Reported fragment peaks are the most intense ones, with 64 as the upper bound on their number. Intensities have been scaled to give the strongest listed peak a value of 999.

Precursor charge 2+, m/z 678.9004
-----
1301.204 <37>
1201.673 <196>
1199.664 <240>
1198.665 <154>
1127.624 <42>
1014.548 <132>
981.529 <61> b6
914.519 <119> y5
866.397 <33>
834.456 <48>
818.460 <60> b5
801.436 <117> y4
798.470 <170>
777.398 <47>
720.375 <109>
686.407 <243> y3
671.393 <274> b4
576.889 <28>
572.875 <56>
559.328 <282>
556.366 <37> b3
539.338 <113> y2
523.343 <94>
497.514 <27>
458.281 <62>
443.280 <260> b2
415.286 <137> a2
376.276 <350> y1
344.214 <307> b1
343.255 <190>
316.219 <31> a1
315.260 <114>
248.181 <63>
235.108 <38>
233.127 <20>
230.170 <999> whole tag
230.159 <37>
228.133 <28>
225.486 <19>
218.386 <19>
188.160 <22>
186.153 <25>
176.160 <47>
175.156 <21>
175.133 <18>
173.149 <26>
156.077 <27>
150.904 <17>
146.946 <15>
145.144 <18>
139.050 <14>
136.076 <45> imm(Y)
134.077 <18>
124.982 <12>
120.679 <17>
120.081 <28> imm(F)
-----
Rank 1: (+229.16)-NVLDFYK(+229.16) (confidence 0.99)
Modified residues: a TMT 6/10/11-plex tag on the N-terminus and a TMT 6/10/11-plex tag on K7
Backbone bonds with an ion: 6 of 6
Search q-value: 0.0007
From protein: Nonsense-mediated mRNA decay factor SMG5 (SMG5, Q9UPR3)
Observed mass: 1355.786 Da

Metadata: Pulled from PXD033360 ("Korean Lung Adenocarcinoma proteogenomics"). Biological source: Homo sapiens. Experimental condition: material: lung tissue; clinical group: never-smoker lung adenocarcinoma without EGFR or ALK alteration; extract: tryptic peptides, high-pH reversed-phase fraction, global proteome; fraction: 12. Peptides were generated by digestion with trypsin. Spectra from Q Exactive, fragmentation method HCD.